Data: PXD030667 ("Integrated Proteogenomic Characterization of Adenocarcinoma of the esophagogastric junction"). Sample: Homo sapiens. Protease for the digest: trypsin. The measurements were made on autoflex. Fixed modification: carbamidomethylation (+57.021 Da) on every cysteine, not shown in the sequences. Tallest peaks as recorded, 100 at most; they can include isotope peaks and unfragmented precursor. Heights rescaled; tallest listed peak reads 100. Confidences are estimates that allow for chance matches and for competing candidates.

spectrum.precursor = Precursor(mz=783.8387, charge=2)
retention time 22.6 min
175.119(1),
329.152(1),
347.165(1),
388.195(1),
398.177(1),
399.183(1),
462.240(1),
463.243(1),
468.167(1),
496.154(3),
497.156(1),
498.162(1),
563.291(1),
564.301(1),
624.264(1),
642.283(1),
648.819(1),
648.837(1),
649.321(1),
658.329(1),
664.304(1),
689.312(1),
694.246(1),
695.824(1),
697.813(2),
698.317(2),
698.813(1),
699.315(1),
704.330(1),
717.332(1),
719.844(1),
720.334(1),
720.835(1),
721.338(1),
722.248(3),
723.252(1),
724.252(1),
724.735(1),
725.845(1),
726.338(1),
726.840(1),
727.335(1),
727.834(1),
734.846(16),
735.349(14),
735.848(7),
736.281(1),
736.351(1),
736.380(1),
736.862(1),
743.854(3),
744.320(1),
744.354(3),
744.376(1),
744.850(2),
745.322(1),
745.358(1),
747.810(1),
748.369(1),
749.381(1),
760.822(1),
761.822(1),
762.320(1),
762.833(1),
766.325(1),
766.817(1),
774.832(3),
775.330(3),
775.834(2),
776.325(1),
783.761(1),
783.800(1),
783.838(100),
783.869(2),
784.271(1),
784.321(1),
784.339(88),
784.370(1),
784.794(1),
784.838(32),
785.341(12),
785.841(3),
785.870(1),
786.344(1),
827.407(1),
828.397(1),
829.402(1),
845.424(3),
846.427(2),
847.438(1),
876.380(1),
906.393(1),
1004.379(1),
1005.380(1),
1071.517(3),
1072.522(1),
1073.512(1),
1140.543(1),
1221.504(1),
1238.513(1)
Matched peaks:
y1 175.119
b3 329.152
b4-H3PO4 398.177
b4-H3PO4 13C 399.183
y3 462.240
y3 13C 463.243
b4 496.154
b4 13C 497.156
b4 13C2 498.162
y4 563.291
y11-H3PO4++ 648.819
y11++ 697.813
y11++ 13C 698.317
y11++ 13C2 698.813
y11++ 13C3 699.315
b6 722.248
b6 13C 723.252
b6 13C2 724.252
parent-H3PO4++ 734.846
parent-H3PO4++ 13C 735.349
parent-H3PO4++ 13C2 735.848
parent-H3PO4++ 13C3 736.351
y6 748.369
parent-H2O++ 774.832
parent-H2O++ 13C 775.330
parent-H2O++ 13C2 775.834
parent++ 783.838
y7-H2O 827.407
y7-NH3 828.397
y7-NH3 13C 829.402
y7 845.424
y7 13C 846.427
b9 1004.379
b9 13C 1005.380
y9 1071.517
y9 13C 1072.522
y10-H3PO4 1140.543
y10 1238.513
Best candidate: GDRS[Phospho]PEPGQTWTR
Probability: 0.99
Competing matches: none
Modifications: phosphorylation on S4
Molecular formula: C62H96N21O25P
Calculated monoisotopic mass: 1565.6624 Da
Precursor error: +0.3 ppm
Intensity explained: 52%
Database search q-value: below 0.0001
Source protein: Neuroblast differentiation-associated protein AHNAK (AHNAK, Q09666)
Position in protein: 90-102
Species: Homo sapiens
Observed mass: 1565.663 Da
Order not fixed by the main ion series: G1-D2, P5-E6, G8-Q9, W11-T12